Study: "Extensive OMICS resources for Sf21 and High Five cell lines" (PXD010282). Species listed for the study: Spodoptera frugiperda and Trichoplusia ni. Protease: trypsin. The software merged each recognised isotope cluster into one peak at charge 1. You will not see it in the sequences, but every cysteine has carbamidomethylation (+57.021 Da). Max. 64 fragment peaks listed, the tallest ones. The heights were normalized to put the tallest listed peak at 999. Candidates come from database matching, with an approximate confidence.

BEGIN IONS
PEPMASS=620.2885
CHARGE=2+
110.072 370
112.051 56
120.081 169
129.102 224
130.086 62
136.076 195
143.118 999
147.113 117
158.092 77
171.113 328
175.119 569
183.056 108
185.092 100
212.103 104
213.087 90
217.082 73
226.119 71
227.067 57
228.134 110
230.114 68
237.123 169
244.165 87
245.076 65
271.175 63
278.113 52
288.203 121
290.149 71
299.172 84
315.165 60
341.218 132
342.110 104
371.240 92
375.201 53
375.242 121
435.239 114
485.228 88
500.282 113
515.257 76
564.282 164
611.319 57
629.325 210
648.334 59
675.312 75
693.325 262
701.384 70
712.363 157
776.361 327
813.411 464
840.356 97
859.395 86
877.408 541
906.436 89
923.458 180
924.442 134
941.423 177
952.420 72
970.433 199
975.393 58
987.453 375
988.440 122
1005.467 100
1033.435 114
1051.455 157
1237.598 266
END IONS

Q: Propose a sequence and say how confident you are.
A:
* GLQTM[Oxidation]EEM[Oxidation]LR, near certain

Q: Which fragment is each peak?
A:
175.12 y1+
288.20 y2+
435.24 y3+
564.28 y4+
693.33 y5+
840.36 y6+
171.11 b2+
299.17 b3+
158.09 y1-NH3+
371.24 y3-CH4SO+
500.28 y4-CH4SO+
629.33 y5-CH4SO+
675.31 y5-H2O+
776.36 y6-CH4SO+
877.41 y7-CH4SO+
1005.47 y8-CH4SO+
1051.46 y8-H2O+
143.12 a2+
271.18 a3+

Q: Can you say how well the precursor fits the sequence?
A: Calculated m/z: 620.2890; error: -0.9 ppm.

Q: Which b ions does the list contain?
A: b2 and b3.

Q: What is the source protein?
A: SFRICE_000837 (SFRICE_000837, A0A2H1VKX4, Spodoptera frugiperda), residues 1392 to 1401; it is shared, with other genes numbering 2.